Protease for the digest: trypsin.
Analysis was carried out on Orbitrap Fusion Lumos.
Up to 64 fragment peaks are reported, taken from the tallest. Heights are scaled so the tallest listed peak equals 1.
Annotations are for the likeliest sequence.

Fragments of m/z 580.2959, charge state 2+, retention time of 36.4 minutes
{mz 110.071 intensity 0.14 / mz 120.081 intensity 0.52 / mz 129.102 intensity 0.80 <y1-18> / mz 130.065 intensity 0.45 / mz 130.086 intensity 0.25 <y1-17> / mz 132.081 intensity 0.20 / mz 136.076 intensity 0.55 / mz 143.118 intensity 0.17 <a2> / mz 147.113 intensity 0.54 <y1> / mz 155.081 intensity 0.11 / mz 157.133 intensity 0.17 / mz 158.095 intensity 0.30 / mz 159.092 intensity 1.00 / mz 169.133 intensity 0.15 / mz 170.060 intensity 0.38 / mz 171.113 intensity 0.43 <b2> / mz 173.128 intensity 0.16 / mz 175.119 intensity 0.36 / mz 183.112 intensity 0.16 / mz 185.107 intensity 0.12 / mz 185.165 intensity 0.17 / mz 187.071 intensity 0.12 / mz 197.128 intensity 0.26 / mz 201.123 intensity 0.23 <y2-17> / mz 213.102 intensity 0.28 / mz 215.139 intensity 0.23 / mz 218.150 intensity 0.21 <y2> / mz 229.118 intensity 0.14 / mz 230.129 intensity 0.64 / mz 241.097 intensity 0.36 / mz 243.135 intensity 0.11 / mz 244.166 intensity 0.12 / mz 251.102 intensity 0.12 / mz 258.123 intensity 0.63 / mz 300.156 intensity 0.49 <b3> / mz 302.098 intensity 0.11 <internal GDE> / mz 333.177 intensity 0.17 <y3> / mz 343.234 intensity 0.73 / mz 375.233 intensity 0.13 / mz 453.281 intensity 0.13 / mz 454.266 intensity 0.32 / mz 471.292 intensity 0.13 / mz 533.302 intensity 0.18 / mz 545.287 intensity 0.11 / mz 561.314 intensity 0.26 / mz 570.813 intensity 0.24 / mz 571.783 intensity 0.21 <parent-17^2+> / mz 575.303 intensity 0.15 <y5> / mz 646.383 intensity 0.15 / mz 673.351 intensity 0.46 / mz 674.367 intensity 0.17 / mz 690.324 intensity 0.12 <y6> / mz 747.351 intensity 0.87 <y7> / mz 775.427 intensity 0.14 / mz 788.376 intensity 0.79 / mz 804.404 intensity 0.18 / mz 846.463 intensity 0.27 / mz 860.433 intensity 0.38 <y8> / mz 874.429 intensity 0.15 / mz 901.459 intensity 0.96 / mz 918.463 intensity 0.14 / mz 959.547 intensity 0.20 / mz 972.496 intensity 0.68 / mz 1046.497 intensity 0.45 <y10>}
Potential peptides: {"LGEIGDEIDAK": "high, 99%"}
Formula: C49H82N12O20
Monoisotopic mass: 1158.5768 Da
Mass error: +0.4 ppm
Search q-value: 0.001
Precursor neutral mass: 1158.577 Da
Order not fixed by the main ion series: E7-I8